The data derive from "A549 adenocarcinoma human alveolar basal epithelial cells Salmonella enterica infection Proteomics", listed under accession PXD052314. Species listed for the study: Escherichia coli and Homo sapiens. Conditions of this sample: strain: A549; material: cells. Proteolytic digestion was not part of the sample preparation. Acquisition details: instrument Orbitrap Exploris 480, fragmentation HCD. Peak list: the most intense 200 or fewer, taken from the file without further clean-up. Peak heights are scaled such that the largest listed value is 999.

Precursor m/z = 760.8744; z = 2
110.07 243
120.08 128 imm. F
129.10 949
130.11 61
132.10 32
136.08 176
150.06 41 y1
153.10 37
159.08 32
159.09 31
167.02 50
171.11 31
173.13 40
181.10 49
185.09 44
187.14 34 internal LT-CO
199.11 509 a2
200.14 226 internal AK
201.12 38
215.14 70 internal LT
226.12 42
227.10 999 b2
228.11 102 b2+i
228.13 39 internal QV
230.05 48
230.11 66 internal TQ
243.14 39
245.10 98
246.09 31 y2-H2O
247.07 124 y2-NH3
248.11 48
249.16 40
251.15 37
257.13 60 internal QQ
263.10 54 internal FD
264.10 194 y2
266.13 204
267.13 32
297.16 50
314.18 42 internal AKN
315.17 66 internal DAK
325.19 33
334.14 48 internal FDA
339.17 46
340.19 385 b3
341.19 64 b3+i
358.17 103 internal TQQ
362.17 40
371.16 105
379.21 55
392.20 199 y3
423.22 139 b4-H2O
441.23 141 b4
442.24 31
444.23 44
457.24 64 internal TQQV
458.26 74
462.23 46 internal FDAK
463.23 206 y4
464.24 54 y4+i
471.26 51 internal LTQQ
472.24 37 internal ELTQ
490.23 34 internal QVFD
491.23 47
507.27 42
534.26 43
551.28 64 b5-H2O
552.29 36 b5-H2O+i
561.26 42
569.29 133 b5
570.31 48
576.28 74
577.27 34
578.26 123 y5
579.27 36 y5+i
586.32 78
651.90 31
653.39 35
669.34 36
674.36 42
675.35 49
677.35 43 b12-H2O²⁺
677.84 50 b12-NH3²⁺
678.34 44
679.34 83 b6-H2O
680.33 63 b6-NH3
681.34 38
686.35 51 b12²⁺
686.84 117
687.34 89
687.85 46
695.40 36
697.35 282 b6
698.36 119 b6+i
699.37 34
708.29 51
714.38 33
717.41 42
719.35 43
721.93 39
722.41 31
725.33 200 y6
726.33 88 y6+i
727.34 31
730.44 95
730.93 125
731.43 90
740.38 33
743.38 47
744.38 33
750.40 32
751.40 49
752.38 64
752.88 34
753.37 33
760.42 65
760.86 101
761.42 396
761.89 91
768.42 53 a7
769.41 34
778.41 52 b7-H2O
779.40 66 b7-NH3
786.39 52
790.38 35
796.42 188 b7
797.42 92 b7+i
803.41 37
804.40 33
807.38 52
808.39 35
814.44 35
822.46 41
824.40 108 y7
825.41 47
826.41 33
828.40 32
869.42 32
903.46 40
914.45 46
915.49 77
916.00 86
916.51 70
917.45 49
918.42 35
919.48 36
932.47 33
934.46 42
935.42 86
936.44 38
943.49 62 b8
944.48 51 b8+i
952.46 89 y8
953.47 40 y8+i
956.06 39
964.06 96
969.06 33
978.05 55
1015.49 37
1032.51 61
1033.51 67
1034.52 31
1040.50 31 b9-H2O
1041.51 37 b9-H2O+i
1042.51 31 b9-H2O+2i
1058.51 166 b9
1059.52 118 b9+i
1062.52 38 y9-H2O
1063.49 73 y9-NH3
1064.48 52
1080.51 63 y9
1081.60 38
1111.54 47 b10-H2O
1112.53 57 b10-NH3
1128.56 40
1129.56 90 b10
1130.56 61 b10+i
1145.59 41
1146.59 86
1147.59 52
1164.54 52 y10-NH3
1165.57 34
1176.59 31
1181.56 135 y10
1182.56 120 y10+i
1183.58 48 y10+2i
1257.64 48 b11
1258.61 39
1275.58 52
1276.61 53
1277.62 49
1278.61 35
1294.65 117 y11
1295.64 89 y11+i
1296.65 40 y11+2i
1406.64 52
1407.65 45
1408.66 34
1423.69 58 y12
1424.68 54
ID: PELTQQVFDAKNM
Posterior probability: 99%
Calculated mass: 1519.7341 Da | Precursor error: +0.1 ppm | Explained intensity: 51% | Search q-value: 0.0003 | Taxon: Homo sapiens | Order not fixed by the main ion series: none